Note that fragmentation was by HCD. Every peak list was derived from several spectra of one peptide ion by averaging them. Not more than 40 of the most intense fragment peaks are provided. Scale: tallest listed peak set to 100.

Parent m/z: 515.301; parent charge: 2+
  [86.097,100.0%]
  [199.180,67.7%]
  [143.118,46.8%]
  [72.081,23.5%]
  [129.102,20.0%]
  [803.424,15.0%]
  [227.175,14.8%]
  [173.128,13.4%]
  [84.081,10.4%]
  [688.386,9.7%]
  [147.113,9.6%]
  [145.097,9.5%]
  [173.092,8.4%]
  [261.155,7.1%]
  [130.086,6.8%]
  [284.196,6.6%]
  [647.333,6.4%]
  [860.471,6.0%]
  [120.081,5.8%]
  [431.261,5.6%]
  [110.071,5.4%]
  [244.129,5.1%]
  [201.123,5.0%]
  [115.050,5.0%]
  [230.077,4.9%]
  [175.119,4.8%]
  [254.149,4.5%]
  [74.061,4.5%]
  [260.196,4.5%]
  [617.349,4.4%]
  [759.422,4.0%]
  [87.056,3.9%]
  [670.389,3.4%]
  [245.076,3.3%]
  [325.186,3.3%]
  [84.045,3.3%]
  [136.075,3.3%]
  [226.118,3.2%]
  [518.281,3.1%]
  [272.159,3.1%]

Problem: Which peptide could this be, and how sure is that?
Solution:
* IIGVTDGINK	very strong

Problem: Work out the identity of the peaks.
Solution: immonium V at 72.081, immonium T at 74.061, immonium K-17 at 84.081, immonium L/I at 86.097, immonium N at 87.056, y1-18 at 129.102, y1-17 at 130.086, y1 at 147.113, internal VT-28 at 173.128, a2 at 199.180, internal VT at 201.123, b2 at 227.175, y2-17 at 244.129, y2 at 261.155, b3 at 284.196, y4 at 431.261, y6 at 647.333, y8 at 803.424

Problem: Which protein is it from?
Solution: HTH-type transcriptional regulator AppY (appY, P05052), residues 237 to 246.